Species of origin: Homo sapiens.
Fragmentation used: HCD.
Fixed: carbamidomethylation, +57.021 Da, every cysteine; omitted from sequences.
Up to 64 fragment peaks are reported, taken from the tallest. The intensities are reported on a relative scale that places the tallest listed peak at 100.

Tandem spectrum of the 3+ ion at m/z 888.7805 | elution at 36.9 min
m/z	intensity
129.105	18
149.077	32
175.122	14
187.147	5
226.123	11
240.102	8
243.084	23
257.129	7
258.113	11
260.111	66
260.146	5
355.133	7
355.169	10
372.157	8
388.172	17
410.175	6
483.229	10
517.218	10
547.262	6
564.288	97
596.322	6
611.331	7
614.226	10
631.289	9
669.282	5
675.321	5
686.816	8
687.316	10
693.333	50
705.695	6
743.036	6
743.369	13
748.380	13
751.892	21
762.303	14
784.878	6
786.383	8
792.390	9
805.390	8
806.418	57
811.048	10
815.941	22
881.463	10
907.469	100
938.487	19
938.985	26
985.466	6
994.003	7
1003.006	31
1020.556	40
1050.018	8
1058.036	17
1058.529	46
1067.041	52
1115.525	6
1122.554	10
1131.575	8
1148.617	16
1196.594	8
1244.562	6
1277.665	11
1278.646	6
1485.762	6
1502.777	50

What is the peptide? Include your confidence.
KKM[+15.9949]QQENMKPQEQLTLEPYER (near certain)

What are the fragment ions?
b2 2+ 129.11, y1 175.12, internal PQ 226.12, internal QE-H2O 240.10, internal QQ 257.13, internal QE 258.11, internal MK 260.15, internal PQE 355.17, internal QEN 372.16, internal PQEQ 483.23, y4-NH3 547.26, y4 564.29, y5-H2O 675.32, y5 693.33, y12 2+ 751.89, y6 806.42, y13 2+ 815.94, y14 2+ 881.46, y7 907.47, y15 2+ 938.49, y15 2+ iso1 938.99, y16-H2O 2+ 994.00, y16 2+ 1003.01, y8 1020.56, y17-H2O 2+ 1058.04, y17-NH3 2+ 1058.53, y17 2+ 1067.04, y18-NH3 2+ 1122.55, y9 1148.62, y10 1277.67, y12-NH3 1485.76, y12 1502.78